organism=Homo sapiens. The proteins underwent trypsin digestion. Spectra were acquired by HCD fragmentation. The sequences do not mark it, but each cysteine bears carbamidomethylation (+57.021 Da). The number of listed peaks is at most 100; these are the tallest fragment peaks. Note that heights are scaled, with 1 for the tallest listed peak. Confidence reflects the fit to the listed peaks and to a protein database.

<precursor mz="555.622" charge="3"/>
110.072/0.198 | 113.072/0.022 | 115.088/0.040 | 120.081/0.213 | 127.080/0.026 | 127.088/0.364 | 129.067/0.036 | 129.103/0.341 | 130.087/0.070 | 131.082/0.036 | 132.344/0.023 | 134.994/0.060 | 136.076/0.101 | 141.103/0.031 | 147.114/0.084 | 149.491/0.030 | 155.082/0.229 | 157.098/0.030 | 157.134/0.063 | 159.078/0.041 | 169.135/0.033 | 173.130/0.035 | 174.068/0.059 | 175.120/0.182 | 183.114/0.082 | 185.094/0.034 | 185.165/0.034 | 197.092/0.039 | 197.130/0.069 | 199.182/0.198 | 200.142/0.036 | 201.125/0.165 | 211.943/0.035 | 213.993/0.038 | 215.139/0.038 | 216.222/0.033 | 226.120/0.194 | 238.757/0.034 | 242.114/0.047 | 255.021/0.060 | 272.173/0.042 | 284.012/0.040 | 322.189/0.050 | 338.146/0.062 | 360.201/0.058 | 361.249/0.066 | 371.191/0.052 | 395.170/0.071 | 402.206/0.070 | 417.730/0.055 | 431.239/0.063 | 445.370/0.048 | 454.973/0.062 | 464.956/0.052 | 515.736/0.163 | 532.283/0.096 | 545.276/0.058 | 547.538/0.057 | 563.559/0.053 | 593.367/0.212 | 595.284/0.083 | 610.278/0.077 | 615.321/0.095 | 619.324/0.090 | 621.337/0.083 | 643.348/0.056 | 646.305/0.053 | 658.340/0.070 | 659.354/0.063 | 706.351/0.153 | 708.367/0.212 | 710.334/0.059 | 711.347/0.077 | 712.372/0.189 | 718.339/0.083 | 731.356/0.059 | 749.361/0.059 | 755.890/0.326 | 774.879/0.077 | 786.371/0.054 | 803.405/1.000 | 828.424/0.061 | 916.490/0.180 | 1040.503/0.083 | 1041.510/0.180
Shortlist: {"GPSGLEAHLPSSTAGQR": "99%"}
Monoisotopic mass: 1663.8278 Da
Species: Homo sapiens
Measured neutral mass: 1663.844 Da
Order taken from the database: G1-P2, G4-H8, G15-Q16
Labelled peaks:
110.072 → immonium H
127.088 → a2
129.067 → AG internal
155.082 → b2
157.098 → PS-CO internal
175.120 → y1
185.094 → PS internal
242.114 → b3
322.189 → AHL internal
338.146 → EAH internal
360.201 → y3
371.191 → GLEA internal
402.206 → y8(2+)
431.239 → y4
532.283 → y5
619.324 → y6
706.351 → y7
712.372 → y14(2+)
731.356 → b8-H2O
749.361 → b8
755.890 → y15(2+)
786.371 → y8-NH3
803.405 → y8
916.490 → y9